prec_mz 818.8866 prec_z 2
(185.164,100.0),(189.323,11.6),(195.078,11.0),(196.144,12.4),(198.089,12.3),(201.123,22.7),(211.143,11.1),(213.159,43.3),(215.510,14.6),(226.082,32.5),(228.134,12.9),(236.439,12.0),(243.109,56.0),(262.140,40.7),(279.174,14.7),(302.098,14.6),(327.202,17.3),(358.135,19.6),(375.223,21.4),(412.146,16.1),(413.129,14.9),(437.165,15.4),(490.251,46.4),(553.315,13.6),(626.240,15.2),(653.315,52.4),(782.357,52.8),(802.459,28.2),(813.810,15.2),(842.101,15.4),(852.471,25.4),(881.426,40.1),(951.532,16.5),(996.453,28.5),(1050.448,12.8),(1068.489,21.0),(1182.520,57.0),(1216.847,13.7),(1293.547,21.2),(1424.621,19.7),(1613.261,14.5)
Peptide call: VLNQDADVEYDLDK (confidence 99%)
Elemental formula: C70H109N17O28
Precursor mass error: -2.5 ppm
Share of listed intensity explained: 62%
Bond coverage: 10 of 13
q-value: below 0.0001
From protein: Cold shock-like protein CspG (cpsG, Q8KES2)
Protein positions: 42-55
Species: Chlorobaculum tepidum
Assignments: 185.16 (a2), 213.16 (b2), 228.13 (int(LN)), 243.11 (int(NQ)), 262.14 (y2), 302.10 (int(DAD)), 327.20 (b3), 358.14 (int(NQD)), 375.22 (y3), 490.25 (y4), 653.32 (y5), 782.36 (y6), 881.43 (y7), 996.45 (y8), 1182.52 (y10), 1293.55 (y11-NH3), 1424.62 (y12)

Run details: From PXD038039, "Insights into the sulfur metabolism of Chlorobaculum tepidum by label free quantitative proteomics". The material is from Chlorobaculum tepidum TLS. Sample details: material: whole cell lysate; time: 20 hours post incubation. Proteins were digested with trypsin. Fragmented using HCD.